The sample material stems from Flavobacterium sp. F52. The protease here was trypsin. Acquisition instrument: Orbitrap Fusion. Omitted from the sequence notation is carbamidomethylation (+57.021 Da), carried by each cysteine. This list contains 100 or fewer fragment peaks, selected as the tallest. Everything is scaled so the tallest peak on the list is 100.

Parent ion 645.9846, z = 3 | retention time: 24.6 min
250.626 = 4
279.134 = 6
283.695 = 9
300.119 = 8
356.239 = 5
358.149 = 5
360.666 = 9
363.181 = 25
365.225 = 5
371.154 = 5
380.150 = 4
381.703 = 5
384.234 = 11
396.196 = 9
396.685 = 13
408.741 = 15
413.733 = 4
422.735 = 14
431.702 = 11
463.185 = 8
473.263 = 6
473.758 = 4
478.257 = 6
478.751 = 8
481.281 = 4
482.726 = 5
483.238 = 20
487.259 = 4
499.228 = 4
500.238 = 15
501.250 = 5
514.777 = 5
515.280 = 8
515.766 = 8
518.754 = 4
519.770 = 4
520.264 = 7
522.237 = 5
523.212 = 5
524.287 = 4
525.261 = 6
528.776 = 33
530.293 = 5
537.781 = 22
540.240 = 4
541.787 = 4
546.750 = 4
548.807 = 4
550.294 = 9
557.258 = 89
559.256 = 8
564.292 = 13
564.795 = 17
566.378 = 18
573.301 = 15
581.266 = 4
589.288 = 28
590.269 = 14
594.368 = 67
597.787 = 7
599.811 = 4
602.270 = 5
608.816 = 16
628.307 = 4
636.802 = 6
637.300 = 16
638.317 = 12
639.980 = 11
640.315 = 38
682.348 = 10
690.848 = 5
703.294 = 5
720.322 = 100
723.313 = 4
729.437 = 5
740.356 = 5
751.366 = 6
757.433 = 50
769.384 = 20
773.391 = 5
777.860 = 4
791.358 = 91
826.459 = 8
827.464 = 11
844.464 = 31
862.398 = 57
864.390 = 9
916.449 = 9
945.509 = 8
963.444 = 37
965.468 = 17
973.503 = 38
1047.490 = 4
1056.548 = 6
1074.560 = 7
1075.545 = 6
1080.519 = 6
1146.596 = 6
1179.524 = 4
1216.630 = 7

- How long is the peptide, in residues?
  The peptide has 17 residues.

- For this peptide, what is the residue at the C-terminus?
  Residue: arginine (R).

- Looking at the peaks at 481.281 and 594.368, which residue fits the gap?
  The observed gap, 113.087, agrees with the residue mass of leucine or isoleucine (L/I), 113.084.

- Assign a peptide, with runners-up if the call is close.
  LRNPIYSETAAYGHMGR - confident, 99%

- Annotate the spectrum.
  250.626 -> y4^2+; 279.134 -> y5^2+; 356.239 -> a3; 358.149 -> YGH internal; 360.666 -> y6^2+; 363.181 -> y3; 384.234 -> b3; 413.733 -> b7-H2O^2+; 422.735 -> b7^2+; 431.702 -> y8^2+; 478.257 -> b8-H2O^2+; 478.751 -> b8-NH3^2+; 481.281 -> b4; 487.259 -> b8^2+; 500.238 -> y4; 528.776 -> b9-H2O^2+; 537.781 -> b9^2+; 540.240 -> y5-NH3; 546.750 -> y10^2+; 557.258 -> y5; 564.292 -> b10-H2O^2+; 564.795 -> b10-NH3^2+; 566.378 -> a5; 573.301 -> b10^2+; 581.266 -> y11-H2O^2+; 590.269 -> y11^2+; 594.368 -> b5; 599.811 -> b11-H2O^2+; 608.816 -> b11^2+; 639.980 -> precursor-H2O^3+; 640.315 -> precursor-NH3^3+; 703.294 -> y6-NH3; 720.322 -> y6; 729.437 -> a6; 757.433 -> b6; 791.358 -> y7; 826.459 -> b7-H2O; 844.464 -> b7; 862.398 -> y8; 945.509 -> a8; 963.444 -> y9; 973.503 -> b8; 1056.548 -> b9-H2O; 1074.560 -> b9; 1179.524 -> y11; 1216.630 -> b11